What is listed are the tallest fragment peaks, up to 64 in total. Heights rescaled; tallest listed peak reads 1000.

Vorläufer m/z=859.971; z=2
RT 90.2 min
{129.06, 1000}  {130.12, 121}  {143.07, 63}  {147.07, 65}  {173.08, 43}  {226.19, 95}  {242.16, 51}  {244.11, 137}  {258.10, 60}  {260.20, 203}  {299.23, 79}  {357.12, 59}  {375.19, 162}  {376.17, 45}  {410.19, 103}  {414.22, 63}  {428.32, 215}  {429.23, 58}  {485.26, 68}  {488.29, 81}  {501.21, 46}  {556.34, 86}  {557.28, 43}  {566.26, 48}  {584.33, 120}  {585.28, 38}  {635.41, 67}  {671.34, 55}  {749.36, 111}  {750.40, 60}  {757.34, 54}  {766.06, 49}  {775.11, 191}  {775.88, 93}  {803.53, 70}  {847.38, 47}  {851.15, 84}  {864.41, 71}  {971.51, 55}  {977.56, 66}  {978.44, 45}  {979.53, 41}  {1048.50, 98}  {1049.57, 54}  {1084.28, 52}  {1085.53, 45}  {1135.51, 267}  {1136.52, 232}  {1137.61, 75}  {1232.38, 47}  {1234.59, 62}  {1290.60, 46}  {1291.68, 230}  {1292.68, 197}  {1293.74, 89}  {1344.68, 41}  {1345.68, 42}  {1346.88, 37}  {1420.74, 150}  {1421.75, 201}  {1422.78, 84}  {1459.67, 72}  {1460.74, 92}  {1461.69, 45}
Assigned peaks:
  1135.51 y10
  1136.52 y10 iso1
  1291.68 y12
  428.32 b4
  260.20 y2
  1292.68 y12 iso1
  775.11 y14²⁺
  375.19 y3
  1420.74 y13
  584.33 b6
  749.36 y6
  410.19 b4-H2O
  1048.50 y9
  556.34 a6
  851.15 precursor-H2O²⁺
  488.29 y4
  299.23 b3
  1459.67 b14
  864.41 y7
  485.26 b5
  635.41 y5
  977.56 y8
  143.07 a2
  1234.59 y11
  750.40 y6 iso1
  357.12 y3-H2O
  429.23 b4 iso1
  671.34 b7
  1049.57 y9 iso1
  242.16 y2-H2O
  566.26 b6-H2O
  847.38 y7-NH3
  376.17 y3 iso1
  978.44 y8 iso1
  1345.68 b13 iso1
  1344.68 b13
  585.28 b6 iso1
Peptide candidates:
- GLKEGVSALDNFLDKL | 0.99
Formula: C77H127N19O25 | Bond coverage: 13 of 15 | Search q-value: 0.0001 | Protein: Elongation factor 2 (eef2.1.L, Q7ZXP8) | Residues: 843-858 | Organism: Xenopus laevis | Precursor neutral mass: 1717.927 Da | Residues whose order the peaks leave open: G1-L2, K15-L16

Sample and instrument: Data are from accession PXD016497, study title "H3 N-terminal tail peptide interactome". This sample is of Xenopus laevis origin. Experimental condition: material: egg extract; extract: biotinylated H3.3 N-terminal tail peptide pull-down, streptavidin beads. Enzyme: trypsin. The spectra come from Orbitrap Fusion, and fragmentation was by HCD. Fragments were measured at unit resolution, so match them within 0.5 m/z.